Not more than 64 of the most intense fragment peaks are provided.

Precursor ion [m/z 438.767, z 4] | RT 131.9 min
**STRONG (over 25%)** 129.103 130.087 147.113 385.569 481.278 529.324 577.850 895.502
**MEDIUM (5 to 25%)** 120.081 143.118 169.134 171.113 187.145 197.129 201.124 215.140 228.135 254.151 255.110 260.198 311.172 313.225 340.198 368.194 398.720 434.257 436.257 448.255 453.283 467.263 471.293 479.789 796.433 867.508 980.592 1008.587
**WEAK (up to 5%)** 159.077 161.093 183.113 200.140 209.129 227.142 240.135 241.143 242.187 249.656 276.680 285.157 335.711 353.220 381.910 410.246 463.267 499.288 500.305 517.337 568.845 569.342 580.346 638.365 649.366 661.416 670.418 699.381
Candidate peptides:
1) IGGIGTVPVGRVETGVLK (very strong, 99%)
Modified residues: none; Molecular formula: C78H138N22O23; Share of listed intensity explained: 65%; Observed mass: 1751.039 Da; Order not fixed by the main ion series: I1-G2, I4-T6, G10-E13, T14-V16
Matched peaks: 147.113 -> y1, 260.198 -> y2, 517.337 -> y5, 479.789 -> y9(2+), 529.324 -> y10(2+), 353.220 -> y10(3+), 577.850 -> y11(2+), 385.569 -> y11(3+), 171.113 -> b2, 228.135 -> b3, 499.288 -> b6, 129.103 -> y1-18, 130.087 -> y1-17, 242.187 -> y2-18, 500.305 -> y5-17, 568.845 -> y11-18(2+), 569.342 -> y11-17(2+), 481.278 -> b6-18, 580.346 -> b7-18, 143.118 -> a2, 200.140 -> a3, 471.293 -> a6, 159.077 -> int. GT, 169.134 -> int. VP-28, 183.113 -> int. TV-18, 197.129 -> int. VP, 201.124 -> int. TV, 254.151 -> int. PVG, 285.157 -> int. GGIG, 638.365 -> int. PVGRVE

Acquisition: The material is from Homo sapiens. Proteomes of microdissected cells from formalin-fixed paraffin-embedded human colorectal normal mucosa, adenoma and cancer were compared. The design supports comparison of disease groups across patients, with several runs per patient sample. Conditions of this sample: material: colorectal tissue, microdissected cells (FFPE); clinical group: cancer. The protease here was trypsin. MS/MS fragmentation: HCD.